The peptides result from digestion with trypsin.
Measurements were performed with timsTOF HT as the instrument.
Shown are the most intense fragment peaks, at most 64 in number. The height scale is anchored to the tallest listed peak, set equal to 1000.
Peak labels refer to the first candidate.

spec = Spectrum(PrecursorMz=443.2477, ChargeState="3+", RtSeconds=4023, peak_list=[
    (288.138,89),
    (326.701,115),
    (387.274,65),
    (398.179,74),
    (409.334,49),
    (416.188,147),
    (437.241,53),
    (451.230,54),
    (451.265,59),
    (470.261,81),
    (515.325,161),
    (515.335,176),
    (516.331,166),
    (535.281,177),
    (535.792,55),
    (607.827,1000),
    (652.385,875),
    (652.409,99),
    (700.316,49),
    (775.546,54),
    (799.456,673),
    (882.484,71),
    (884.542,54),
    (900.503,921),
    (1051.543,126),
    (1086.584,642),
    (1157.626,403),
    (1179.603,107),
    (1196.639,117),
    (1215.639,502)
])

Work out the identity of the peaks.
- y3, 387.274
- y4, 515.325
- y5, 652.385
- y5²⁺, 326.701
- y6, 799.456
- y7, 900.503
- y8, 1086.584
- y9, 1157.626
- y10²⁺, 607.827
- y7-H2O, 882.484
- y8-NH3²⁺, 535.281
- y10-H2O, 1196.639
- precursor-H2O³⁺, 437.241

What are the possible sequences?
LGAWTFHQLVR
Assignment confidence: high, 99%

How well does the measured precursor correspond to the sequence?
The deviation from the calculated m/z of 443.2472 is +1.2 ppm.